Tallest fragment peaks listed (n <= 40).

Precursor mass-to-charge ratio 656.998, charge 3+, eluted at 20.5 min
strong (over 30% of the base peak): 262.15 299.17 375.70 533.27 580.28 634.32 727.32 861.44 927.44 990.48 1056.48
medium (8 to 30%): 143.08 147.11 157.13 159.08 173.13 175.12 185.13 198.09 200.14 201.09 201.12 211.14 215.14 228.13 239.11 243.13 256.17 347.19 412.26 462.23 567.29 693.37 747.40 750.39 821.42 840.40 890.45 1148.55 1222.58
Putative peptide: HTINNLGASAENLTAAESR - 99%
Modified residues: none; Elemental formula: C80H133N27O31; Matched intensity: 61%; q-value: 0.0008; Measured neutral mass: 1967.972 Da; Stretches of unproven order: H1-T2, I3-N5, S9-A10, A16-E17
Assigned peaks: internal-AA (143.08), internal-AS (159.08), y1 (175.12), internal-IN-28 (200.14), internal-AE (201.09), internal-TI (215.14), internal-IN (228.13), b2 (239.11), y2 (262.15), b6^2+ (347.19), b7^2+ (375.70), y4 (462.23), y5 (533.27), b5 (580.28), y6 (634.32), b6 (693.37), y7 (747.40), b7 (750.39), b8 (821.42), y8 (861.44), b9-18 (890.45), y9 (990.48), y11 (1148.55), b12 (1222.58)

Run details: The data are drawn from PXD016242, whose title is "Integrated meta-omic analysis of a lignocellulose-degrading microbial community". Conditions of this sample: organism: SEM1b microbial consortium (Ruminiclostridium thermocellum, Coprothermobacter proteolyticus, Methanothermobacter thermautotrophicus and others); material: cells from culture; medium: spruce cellulose medium; time: 38 h. Protein cleavage by trypsin. Tandem mass spectra were obtained on Q Exactive by means of HCD fragmentation.